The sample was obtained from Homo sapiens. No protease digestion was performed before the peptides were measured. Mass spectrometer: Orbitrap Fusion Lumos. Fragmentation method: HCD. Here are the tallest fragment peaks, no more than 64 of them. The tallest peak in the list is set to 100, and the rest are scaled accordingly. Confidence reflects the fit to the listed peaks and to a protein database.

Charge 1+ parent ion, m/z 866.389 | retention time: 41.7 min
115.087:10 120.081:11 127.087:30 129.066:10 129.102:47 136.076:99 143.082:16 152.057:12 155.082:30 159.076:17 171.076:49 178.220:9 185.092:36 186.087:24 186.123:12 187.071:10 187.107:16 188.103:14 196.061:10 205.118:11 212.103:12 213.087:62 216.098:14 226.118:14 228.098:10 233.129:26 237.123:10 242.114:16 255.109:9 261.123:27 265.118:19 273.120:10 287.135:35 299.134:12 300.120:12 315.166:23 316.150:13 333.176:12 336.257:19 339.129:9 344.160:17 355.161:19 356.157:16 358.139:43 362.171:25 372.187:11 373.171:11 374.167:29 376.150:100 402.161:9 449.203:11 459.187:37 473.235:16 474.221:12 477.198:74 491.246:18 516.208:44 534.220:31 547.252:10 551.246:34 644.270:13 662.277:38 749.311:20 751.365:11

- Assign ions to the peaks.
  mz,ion
205.118,y2 +SV
333.176,y3 +Q
491.246,y5 +TG
751.365,y7 +PY
213.087,b2 +DP
376.150,b3 +Y
477.198,b4 +T
534.220,b5 +G
662.277,b6 +Q
749.311,b7 +S
187.107,y2-H2O
315.166,y3-H2O
372.187,y4-H2O
373.171,y4-NH3
473.235,y5-H2O
474.221,y5-NH3
459.187,b4-H2O
516.208,b5-H2O
644.270,b6-H2O
185.092,a2
449.203,a4
159.076,int TG
186.087,int GQ
188.103,int QS-CO
216.098,int QS
233.129,int PY-CO
237.123,int YT-CO
255.109,int GQS-H2O
261.123,int PY
265.118,int YT
273.120,int GQS
287.135,int TGQ
344.160,int PYT-H2O
362.171,int PYT
374.167,int TGQS
547.252,int PYTGQ
136.076,imm Y

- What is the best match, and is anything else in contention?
  DPYTGQSV (near certain, 99%)

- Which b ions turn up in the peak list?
  b2, b3, b4, b5, b6 and b7.

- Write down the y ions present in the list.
  y2, y3, y5 and y7.